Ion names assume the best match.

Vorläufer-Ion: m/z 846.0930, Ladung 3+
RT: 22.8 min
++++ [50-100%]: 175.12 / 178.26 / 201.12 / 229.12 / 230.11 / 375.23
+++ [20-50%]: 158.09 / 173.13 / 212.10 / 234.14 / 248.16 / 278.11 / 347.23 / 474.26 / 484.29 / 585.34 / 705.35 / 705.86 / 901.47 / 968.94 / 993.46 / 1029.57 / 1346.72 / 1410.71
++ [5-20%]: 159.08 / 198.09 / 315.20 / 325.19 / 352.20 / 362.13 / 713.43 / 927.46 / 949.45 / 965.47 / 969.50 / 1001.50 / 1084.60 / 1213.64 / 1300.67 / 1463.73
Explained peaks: y(1) at 175.12; y(3) at 375.23; y(6) at 705.35; y(8) at 965.47; b(3) at 230.11; y(1)-NH3 at 158.09; y(8)-CH4SO at 901.47; y(9)-CH4SO at 1029.57; y(12)-CH4SO at 1410.71; b(3)-H2O at 212.10; b(4)-H2O at 325.19
Rank 1: AASLKSNYNLPM[+15.9949]HKM[+15.9949]INTDLSR (uncertain)
Observed mass: 2535.257 Da

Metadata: Sample origin: Homo sapiens. Sample details: strain: HEK293T expressing RUNX1-Clu-Myc; genotype: overexpression of RUNX1-Clu-Myc; treatment: MG132 then Lanatoside C; dose: MG132 5 µM; time: MG132 1 h, then Lanatoside C 6 h. For digestion, trypsin was used. MS/MS on Orbitrap Fusion Lumos, fragmentation by HCD.